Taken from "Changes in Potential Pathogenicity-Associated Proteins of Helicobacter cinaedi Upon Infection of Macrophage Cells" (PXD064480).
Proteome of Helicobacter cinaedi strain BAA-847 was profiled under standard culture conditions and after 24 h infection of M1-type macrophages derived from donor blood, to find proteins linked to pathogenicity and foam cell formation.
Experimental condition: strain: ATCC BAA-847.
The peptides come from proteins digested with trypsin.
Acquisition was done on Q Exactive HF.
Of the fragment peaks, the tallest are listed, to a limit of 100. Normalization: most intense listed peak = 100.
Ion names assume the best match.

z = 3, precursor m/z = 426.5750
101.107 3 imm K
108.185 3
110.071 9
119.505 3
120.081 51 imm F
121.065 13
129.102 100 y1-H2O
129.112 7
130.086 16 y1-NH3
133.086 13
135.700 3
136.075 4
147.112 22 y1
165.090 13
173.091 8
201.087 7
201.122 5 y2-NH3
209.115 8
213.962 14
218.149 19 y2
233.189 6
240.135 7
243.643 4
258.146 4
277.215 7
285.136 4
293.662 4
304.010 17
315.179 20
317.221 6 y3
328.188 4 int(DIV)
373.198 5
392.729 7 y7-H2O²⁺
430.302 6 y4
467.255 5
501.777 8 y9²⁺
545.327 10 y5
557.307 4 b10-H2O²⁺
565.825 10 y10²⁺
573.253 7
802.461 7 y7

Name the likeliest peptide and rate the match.
FKAEEKDIVAK
ID confidence: almost certain

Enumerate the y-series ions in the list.
y1, y2, y3, y4, y5, y7, y9 and y10.

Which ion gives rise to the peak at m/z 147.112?
The identity of the m/z 147.112 peak is y1: the last residue (K), charge 1+.

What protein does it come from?
Nitrate reductase (napA, A0AAI8QH72), residues 328 to 338.

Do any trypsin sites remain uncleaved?
Yes, 2; the enzyme did not cut after K2 and K6.